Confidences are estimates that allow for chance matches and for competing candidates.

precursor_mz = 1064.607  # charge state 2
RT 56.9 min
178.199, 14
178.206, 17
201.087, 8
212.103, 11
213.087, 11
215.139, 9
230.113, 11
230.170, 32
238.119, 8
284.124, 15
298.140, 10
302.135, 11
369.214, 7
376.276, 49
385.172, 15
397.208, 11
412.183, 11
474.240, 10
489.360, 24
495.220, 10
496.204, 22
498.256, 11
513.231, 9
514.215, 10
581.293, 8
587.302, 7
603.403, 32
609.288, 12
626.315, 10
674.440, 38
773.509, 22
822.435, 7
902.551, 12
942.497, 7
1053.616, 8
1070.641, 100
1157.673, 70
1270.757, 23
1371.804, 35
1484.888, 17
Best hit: QTAETLLTLSPAEVANLK(+229.16)
Certainty: 99%
Modifications: a TMT 6/10/11-plex tag on K18 | Elemental formula: C91[13C]4H163N22[15N]O31 | Calculated monoisotopic mass: 2127.1990 Da | Intensity explained: 82% | Bond coverage: 12 of 17 | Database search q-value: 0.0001 | Observed mass: 2127.199 Da
Fragment matches:
ion	m/z
y8	1070.64
y9	1157.67
y1	376.28
y4	674.44
y11	1371.80
whole tag	230.17
y3	603.40
y2	489.36
y10	1270.76
y5	773.51
y12	1484.89
internal SPAE	385.17
b3-17	284.12
y6	902.55
internal TAE	302.14
b2-18	212.10
internal PAEV	397.21
b2-17	213.09
b2	230.11
b4-18	412.18
b6-18	626.32
b5-17	514.22
internal PAE	298.14
b5-18	513.23
internal TL	215.14
y8-17	1053.62
internal AE	201.09
internal LSPA	369.21

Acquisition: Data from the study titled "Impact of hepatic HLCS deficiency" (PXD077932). This one is from Mus musculus. Sample conditions: run type: fraction series; material: liver; genotype: Hlcs floxed; time: 24 h fasted; tmt mix: eGFP-injected control and iCre-injected Hlcs liver knockout; fraction: 1. The protein sample was treated with trypsin for digestion. Fragmentation by HCD; spectra measured on Orbitrap Fusion Lumos.